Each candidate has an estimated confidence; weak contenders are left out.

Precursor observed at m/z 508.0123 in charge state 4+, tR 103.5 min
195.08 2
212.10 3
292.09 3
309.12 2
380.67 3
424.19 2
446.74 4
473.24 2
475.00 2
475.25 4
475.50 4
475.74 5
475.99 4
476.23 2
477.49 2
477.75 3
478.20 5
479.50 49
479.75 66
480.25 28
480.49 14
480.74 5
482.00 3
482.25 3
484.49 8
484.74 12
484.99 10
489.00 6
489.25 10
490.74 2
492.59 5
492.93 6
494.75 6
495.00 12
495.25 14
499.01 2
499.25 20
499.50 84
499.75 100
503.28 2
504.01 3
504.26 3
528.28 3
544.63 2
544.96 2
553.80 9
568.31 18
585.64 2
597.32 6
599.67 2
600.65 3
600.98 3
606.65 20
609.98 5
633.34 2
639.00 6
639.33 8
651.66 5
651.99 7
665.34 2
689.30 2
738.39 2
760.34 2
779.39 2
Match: NPDARPNASTLLNHSFFK [very likely, 90%]
Monoisotopic mass: 2028.0177 Da; Mass error: +1.2 ppm; Intensity explained: 34%; Bonds covered: 12 of 17; Source protein: STE20-related kinase adapter protein alpha (Strada, Q3UUJ4); Protein positions: 363-380; Observed mass: 2028.020 Da
Peak labels:
  479.75 y17 4+ iso1
  479.50 y17 4+
  606.65 y16 3+
  568.31 y15 3+
  553.80 y9 2+
  639.33 y17 3+ iso1
  597.32 y10 2+
  639.00 y17 3+
  492.93 y13 3+ iso1
  492.59 y13 3+
  446.74 y7 2+
  212.10 b2
  528.28 y4
  309.12 b3-H2O
  779.39 y6
  195.08 b2-NH3
  544.96 y14 3+ iso1
  503.28 y8 2+
  544.63 y14 3+
  665.34 y5
  738.39 y13 2+

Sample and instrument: The sample under study is from Mus musculus. Experimental condition: run type: fraction series; strain: C57BL/6; material: hippocampus; extract: synaptosome fraction; treatment: DSSO cross-linking; fraction: SCX fraction 19. Proteolysis: trypsin. Which instrument and fragmentation? LTQ Orbitrap Elite and CID.